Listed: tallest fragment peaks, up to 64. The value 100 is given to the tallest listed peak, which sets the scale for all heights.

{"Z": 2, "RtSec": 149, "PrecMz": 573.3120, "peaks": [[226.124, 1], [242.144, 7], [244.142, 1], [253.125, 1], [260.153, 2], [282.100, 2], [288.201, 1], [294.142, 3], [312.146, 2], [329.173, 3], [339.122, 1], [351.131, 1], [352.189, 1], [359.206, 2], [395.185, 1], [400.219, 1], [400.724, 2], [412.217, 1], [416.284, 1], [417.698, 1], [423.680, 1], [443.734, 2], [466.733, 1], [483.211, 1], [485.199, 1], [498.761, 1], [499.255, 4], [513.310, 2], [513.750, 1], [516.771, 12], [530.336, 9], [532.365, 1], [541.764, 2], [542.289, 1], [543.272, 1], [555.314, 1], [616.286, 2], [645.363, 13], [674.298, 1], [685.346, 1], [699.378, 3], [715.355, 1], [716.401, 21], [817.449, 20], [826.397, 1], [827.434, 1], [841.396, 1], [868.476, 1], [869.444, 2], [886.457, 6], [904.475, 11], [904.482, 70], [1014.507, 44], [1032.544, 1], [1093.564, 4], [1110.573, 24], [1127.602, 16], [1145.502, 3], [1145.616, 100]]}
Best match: LQSTADNKLR
How sure: confident
Molecular formula: C47H84N16O17
Precursor error: -9.2 ppm
Backbone bonds with an ion: 7 of 9
Neutral mass: 1144.609 Da
Residues the ladder does not order: N7-K8, L9-R10
Fragment matches:
1145.616 → parent
904.482 → y8
716.401 → y6
817.449 → y7
645.363 → y5
516.771 → y9(2+)
530.336 → y4
242.144 → b2
886.457 → y8-18
699.378 → y6-17
443.734 → y8-18(2+)
616.286 → b6
513.310 → y4-17
288.201 → y2
412.217 → b4-18
400.219 → y7-18(2+)
1032.544 → y9
841.396 → b8-17

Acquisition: Peptides were produced with trypsin as the protease.